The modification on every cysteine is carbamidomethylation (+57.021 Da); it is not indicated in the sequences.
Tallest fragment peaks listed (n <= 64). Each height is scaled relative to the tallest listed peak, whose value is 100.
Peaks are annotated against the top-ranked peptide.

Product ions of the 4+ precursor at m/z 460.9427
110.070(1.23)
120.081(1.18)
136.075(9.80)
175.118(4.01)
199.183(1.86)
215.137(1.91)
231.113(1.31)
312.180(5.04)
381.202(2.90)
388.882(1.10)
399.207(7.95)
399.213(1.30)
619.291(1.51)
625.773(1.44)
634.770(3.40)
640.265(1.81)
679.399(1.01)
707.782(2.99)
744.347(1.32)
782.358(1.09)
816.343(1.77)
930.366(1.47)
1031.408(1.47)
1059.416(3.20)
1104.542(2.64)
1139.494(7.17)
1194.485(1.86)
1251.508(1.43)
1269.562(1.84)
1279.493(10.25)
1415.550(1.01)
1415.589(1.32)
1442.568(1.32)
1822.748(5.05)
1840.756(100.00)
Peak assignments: immonium H 110.070 | immonium Y 136.075 | y1 175.118 | a2 199.183 | y2 312.180 | y3-H2O 381.202 | y3 399.207 | y5 619.291 | y6 782.358 | b6 816.343 | b7 930.366 | b8 1059.416 | a10 1251.508 | b10 1279.493 | b11 1442.568 | precursor 1840.756
Proposed peptides:
1) LISWYDNEYGYSHR, carrying a potassium ion in place of a proton (+37.956 Da) at an undetermined site	high, 90%
From protein: Glyceraldehyde-3-phosphate dehydrogenase (GAPDHS, H2QG30)
Location: 382-395
Taxon: Pan troglodytes

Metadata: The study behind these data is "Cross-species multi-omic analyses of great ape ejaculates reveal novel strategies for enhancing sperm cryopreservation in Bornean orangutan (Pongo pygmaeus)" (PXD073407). The study covers Pan troglodytes and Pongo pygmaeus. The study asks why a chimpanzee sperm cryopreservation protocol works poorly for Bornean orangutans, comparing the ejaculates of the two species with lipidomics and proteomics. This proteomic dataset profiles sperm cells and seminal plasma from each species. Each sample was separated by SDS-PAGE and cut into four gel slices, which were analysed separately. For digestion, trypsin was used. Measured on Orbitrap Fusion.